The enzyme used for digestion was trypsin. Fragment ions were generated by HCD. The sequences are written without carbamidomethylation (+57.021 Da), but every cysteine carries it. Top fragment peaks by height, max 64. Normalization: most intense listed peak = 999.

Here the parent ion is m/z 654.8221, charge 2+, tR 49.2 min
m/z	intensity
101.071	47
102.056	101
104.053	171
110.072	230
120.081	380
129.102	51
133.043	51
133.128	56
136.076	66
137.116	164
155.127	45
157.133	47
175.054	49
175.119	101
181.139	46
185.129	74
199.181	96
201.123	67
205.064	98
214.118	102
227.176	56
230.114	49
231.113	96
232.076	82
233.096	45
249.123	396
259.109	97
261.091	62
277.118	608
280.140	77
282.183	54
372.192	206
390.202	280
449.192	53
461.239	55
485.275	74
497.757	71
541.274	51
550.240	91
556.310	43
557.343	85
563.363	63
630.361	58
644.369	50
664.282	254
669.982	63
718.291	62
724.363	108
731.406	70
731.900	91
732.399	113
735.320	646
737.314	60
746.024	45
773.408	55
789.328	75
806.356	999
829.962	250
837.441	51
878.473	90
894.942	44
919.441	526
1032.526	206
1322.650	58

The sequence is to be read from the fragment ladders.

Charge 2+ and m/z 654.8221 put the neutral mass of the precursor at 1307.630 Da.

y series (read from the C-terminus; start 19.018, water plus a proton):
y1 175.119: +156.101 = R
y3 449.192: +274.073 = a gap, perhaps C(+57.02) + N
y4 550.240: +101.048 = T
y5 664.282: +114.042 = N
y6 735.320: +71.038 = A
y7 806.356: +71.036 = A
y8 919.441: +113.085 = L/I
y9 1032.526: +113.085 = L/I
MH+ - last y ion: 276.11 = a gap, perhaps E + F

b ions read from the N-terminal end; the starting point is a proton (1.007):
b2 277.118: +276.111 = a gap, perhaps E + F
b3 390.202: +113.084 = L/I

Combined: [276.111]LLAANT[274.073]R. These steps give only the mass of each gap. L stands for leucine or isoleucine, which have the same mass.

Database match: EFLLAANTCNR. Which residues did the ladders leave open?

EF weighs 276.111, for the gap of 276.111.
C[+57.0215]N weighs 274.074, for the gap of 274.073.
Whole peptide: calculated 1307.629 Da, measured 1307.630.

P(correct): 99%
Peak assignments: 102.056: a1, 120.081: imm(F), 133.043: imm(C(cam)), 157.133: internal-LA-CO, 175.119: y1, 185.129: internal-LA, 199.181: internal-LL-CO, 227.176: internal-LL, 249.123: a2, 259.109: b2-H2O, 277.118: b2, 372.192: b3-H2O, 390.202: b3, 449.192: y3, 485.275: b4-H2O, 550.240: y4, 556.310: b5-H2O, 664.282: y5, 718.291: y6-NH3, 735.320: y6, 789.328: y7-NH3, 806.356: y7, 919.441: y8, 1032.526: y9